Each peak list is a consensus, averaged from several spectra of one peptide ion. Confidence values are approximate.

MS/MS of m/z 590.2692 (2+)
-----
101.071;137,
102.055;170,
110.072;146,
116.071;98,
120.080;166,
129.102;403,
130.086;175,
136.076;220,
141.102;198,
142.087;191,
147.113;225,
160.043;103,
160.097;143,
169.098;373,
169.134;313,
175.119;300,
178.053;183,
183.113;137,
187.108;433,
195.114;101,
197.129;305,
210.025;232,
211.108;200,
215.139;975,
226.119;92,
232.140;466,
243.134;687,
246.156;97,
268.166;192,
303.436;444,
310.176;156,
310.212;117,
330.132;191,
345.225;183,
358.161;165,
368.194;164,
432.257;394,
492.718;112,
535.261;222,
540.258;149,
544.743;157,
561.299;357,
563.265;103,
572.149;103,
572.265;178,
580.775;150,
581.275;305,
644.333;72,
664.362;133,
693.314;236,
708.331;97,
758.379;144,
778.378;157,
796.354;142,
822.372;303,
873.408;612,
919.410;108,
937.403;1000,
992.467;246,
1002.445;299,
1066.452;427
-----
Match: IEDNM[Oxidation]ESIGR
Probability correct: 0.99
Chemical formula: C46H78N14O20S
Theoretical neutral mass: 1178.5238 Da
Bonds covered: 9 of 9
Organism: Escherichia coli
Residues whose order the peaks leave open: none
Fragment annotation: {"102.055": "immonium E", "175.119": "y1", "215.139": "a2", "232.140": "y2", "243.134": "b2", "345.225": "y3", "358.161": "b3", "432.257": "y4", "561.299": "y5", "644.333": "y6-64", "708.331": "y6", "758.379": "y7-64", "822.372": "y7", "873.408": "y8-64", "937.403": "y8", "1002.445": "y9-64", "1066.452": "y9"}

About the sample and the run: Origin (species): Escherichia coli. The technique used to fragment the peptides was HCD.